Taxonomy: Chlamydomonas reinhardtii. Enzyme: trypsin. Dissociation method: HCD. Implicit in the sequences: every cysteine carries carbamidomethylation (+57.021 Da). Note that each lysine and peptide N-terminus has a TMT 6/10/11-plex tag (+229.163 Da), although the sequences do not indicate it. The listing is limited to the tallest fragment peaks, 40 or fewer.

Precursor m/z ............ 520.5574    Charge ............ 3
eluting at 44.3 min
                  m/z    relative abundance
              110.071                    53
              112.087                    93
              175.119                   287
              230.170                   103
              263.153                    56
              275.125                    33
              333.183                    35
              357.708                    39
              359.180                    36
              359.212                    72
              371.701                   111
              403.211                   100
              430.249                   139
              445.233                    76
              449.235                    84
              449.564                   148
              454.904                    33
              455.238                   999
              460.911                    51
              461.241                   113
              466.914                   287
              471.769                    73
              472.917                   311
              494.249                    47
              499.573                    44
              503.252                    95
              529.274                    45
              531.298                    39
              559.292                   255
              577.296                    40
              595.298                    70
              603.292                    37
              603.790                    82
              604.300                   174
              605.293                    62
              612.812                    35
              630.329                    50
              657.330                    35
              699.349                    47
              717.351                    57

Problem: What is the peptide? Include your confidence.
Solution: EAEAS[+79.9663]AS[+79.9663]GHRR (prob. 0.99)

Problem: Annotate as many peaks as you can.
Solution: y1+ 175.119, b3+ 559.292, b2+ 430.249, tag ion 230.170, imm(R-NH3) 112.087, b1+ 359.212, y4++ 263.153, imm(H) 110.071, b4+ 630.329, b5-H3PO4+ 699.349, a3+ 531.298, y6-H3PO4++ 333.183

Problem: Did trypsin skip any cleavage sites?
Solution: The count is 1, after R10.

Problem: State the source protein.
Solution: Ion transport domain-containing protein (CHLRE_01g022150v5, A8HPX4), residues 140 to 150.

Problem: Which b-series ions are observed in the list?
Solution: b1, b2, b3 and b4.

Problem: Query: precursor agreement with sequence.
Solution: The m/z calculates to 520.5571, so the error is +0.7 ppm.